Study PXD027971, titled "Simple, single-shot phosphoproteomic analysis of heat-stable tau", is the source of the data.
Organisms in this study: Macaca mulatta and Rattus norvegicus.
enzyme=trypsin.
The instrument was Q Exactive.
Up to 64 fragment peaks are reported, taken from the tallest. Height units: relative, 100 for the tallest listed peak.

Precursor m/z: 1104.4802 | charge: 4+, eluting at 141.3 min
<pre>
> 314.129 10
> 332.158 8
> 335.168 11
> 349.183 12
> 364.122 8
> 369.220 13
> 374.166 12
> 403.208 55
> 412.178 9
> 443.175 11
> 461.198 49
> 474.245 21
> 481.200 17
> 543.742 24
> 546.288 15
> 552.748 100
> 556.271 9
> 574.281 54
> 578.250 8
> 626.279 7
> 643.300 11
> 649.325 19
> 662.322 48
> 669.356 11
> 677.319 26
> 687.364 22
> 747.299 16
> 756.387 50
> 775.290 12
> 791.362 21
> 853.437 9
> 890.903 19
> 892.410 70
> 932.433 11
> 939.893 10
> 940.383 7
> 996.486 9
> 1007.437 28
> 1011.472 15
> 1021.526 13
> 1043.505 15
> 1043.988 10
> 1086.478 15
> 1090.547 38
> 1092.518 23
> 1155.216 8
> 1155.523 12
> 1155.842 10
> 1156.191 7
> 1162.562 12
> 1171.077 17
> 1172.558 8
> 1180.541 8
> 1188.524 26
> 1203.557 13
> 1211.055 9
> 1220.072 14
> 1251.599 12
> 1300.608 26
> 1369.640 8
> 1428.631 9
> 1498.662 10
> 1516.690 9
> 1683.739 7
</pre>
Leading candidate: SPFEIIS[Phospho]PPAS[Phospho]PPEMTGQRVPSAPGQES[Phospho]PVPDTESTAPMR, probability 0.70 / SPFEIIS[Phospho]PPASPPEMT[Phospho]GQRVPSAPGQES[Phospho]PVPDTESTAPMR, probability 0.05 / none of these, probability 0.25
Same sequence; the site is what is uncertain.
Labelled peaks (best match): 403.208 y(3), 474.245 y(4), 662.322 y(6), 791.362 y(7), 892.410 y(8), 1007.437 y(9), 552.748 y(10)(2+), 1203.557 y(11), 1300.608 y(12), 939.893 y(17)(2+), 332.158 b(3), 461.198 b(4), 574.281 b(5), 687.364 b(6), 1086.478 y(10)-H2O, 543.742 y(10)-H2O(2+), 1369.640 y(13)-H3PO4, 1498.662 y(14)-H3PO4, 1683.739 y(16)-H3PO4, 890.903 y(17)-H3PO4(2+), 556.271 b(5)-H2O, 669.356 b(6)-H2O, 756.387 b(7)-H3PO4, 853.437 b(8)-H3PO4, 1021.526 b(10)-H3PO4, 1188.524 b(11)-H3PO4, 1220.072 b(23)-H3PO4(2+), 546.288 a(5), 314.129 internal PDT, 364.122 internal S[Phospho]PV, 374.166 internal PFE, 412.178 internal PGQE, 443.175 internal PDTE